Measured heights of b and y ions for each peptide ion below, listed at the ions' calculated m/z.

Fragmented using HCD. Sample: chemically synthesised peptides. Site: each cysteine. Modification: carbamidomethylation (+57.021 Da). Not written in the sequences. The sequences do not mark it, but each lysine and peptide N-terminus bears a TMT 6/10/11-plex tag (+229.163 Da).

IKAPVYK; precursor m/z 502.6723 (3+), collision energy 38
343.254 500 b1
350.760 639 b2^2
368.234 70 y4^2
376.276 999 y1
386.278 909 b3^2
434.805 130 b4^2
484.339 500 b5^2
539.339 919 y2
565.871 150 b6^2
582.381 569 y6^2
735.460 929 y4
771.549 130 b3
806.497 340 y5

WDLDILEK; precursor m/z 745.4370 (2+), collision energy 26
376.276 709 y1
416.250 350 b1
505.318 310 y2
531.276 999 b2
618.402 330 y3
644.361 290 b3
731.486 779 y4
759.387 919 b4
846.513 330 y5
872.472 320 b5
959.597 809 y6
985.556 180 b6
1074.624 400 y7
1114.598 440 b7

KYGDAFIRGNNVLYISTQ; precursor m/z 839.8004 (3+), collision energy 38
147.076 999 y1
248.124 519 y2
294.218 40 b1^2
335.156 90 y3
375.749 20 b2^2
404.260 20 b3^2
448.240 20 y4
461.774 290 b4^2
497.292 30 b5^2
570.826 70 b6^2
587.428 110 b1
627.368 190 b7^2
705.419 50 b8^2
750.491 20 b2
790.951 40 b10^2
847.973 340 b11^2
897.507 410 b12^2
922.540 190 b4
954.049 579 b13^2
993.577 10 b5
1035.580 340 b14^2
1092.123 40 b15^2
1135.639 20 b16^2
1140.645 20 b6
1253.729 10 b7

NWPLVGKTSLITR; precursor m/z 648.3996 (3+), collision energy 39
175.119 589 y1
276.167 60 y2
344.213 849 b1
389.251 30 y3
524.340 40 y7^2
530.292 559 b2
552.851 140 y8^2
589.367 50 y5
602.385 160 y9^2
627.392 140 b7^2
658.927 100 y10^2
677.916 50 b8^2
690.414 100 y6
707.453 999 y11^2
721.432 260 b9^2
740.429 190 b4
777.974 230 b10^2
800.493 310 y12^2
834.516 90 b11^2
839.498 120 b5
885.040 320 b12^2
1047.672 30 y7
1104.694 90 y8
1203.762 60 y9
1413.899 60 y11

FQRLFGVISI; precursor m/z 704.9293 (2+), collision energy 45
132.102 491 y1
219.134 729 y2
377.239 714 b1
461.279 190 b5^2
489.790 999 b6^2
505.297 571 b2
539.324 285 b7^2
595.866 48 b8^2
661.398 222 b3
774.482 79 b4
921.551 143 b5
978.572 634 b6
1032.620 349 y9
1077.641 206 b7

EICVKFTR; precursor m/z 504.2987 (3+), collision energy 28
175.119 559 y1
276.167 40 y2
359.213 260 b1
390.750 30 y4^2
423.235 50 y3
440.284 20 y5^2
472.297 170 b2
520.300 120 y6^2
544.831 999 b5^2
576.842 400 y7^2
618.365 450 b6^2
632.328 200 b3
668.889 599 b7^2
731.396 40 b4
1039.592 30 y6

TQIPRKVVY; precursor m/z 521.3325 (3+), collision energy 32
182.081 130 y1
281.150 90 y2
331.218 90 b1
413.261 130 b5^2
459.276 999 b2
495.819 120 y6^2
552.361 120 y7^2
572.361 579 b3
616.390 290 y8^2
737.476 240 y4
990.630 100 y6

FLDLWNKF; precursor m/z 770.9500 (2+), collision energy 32
377.239 460 b1
490.323 210 b2
523.344 190 y2
605.350 999 b3
637.387 230 y3
688.411 470 b7^2
718.434 260 b4
823.466 280 y4
904.513 140 b5
936.550 569 y5
1018.556 80 b6
1051.577 210 y6
1164.661 180 y7

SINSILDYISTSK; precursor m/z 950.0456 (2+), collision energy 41
317.202 999 b1
376.276 460 y1
430.286 450 b2
463.308 440 y2
544.329 649 b3
564.355 270 y3
631.361 979 b4
651.387 639 y4
744.445 460 b5
764.472 210 y5
857.529 190 b6
927.535 300 y6
972.556 929 b7
1042.562 150 y7
1135.620 190 b8
1155.646 120 y8
1248.704 50 b9
1268.730 30 y9
1335.736 20 b10
1355.762 20 y10
1469.805 30 y11

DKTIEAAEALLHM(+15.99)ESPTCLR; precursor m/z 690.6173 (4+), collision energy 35
175.119 70 y1
345.197 30 b1
402.255 30 b3^2
458.797 30 b4^2
505.226 10 y8^2
523.318 80 b5^2
558.837 100 b6^2
573.755 110 y9^2
584.342 100 b12^3
594.355 150 b7^2
630.297 20 y10^2
633.353 50 b13^3
646.334 130 y5
658.877 519 b8^2
676.368 40 b14^3
694.395 999 b9^2
705.378 20 b15^3
733.366 150 y6
750.937 410 b10^2
807.479 120 b11^2
862.409 150 y7
1009.444 70 y8
1146.503 30 y9

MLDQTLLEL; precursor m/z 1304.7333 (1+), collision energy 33
361.211 290 b1
474.295 230 b2
589.322 999 b3
717.380 410 b4
818.428 699 b5
931.512 669 b6
1044.596 410 b7
1173.639 300 b8